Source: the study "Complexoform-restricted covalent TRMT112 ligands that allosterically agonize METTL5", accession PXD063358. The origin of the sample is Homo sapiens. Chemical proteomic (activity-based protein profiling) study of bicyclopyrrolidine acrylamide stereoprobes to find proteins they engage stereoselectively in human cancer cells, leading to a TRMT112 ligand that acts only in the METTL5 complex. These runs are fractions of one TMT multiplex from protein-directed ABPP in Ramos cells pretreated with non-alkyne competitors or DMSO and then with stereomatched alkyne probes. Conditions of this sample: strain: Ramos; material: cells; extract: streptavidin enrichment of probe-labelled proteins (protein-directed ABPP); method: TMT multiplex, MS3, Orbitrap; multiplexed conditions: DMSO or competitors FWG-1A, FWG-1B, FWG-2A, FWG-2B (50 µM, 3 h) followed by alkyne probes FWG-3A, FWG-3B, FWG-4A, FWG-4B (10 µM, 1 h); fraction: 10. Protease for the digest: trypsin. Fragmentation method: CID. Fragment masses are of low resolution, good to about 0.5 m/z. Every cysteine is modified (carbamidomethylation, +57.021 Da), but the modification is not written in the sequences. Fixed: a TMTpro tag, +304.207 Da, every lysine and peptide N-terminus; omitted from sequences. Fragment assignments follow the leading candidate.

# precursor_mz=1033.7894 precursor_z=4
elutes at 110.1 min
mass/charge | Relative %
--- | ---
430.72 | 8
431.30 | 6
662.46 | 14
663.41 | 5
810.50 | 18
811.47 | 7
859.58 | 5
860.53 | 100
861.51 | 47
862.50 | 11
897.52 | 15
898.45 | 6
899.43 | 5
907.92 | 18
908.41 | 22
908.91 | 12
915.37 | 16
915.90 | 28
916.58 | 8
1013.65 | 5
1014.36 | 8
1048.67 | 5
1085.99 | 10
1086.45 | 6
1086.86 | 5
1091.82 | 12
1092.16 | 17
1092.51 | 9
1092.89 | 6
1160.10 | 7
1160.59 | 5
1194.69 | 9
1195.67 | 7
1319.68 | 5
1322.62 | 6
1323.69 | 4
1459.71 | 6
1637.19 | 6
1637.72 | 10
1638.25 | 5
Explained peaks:
- y3, 662.46
- y5, 860.53
- y5^2, 430.72
- b5, 810.50
- b6, 897.52
- b9, 1194.69
- b10, 1322.62
- b15^2, 907.92
- b23^2, 1319.68
- y7-17, 1013.65
- y3 iso1, 663.41
- b5 iso1, 811.47
- y5 iso1, 861.51
- b6 iso1, 898.45
- b9 iso1, 1195.67
- b10 iso1, 1323.69
Leading candidate: ATAYVSPTVQGSSNM(+15.99)PLSNGLQLYSNTGIPTPNK 60%; or anything else 40%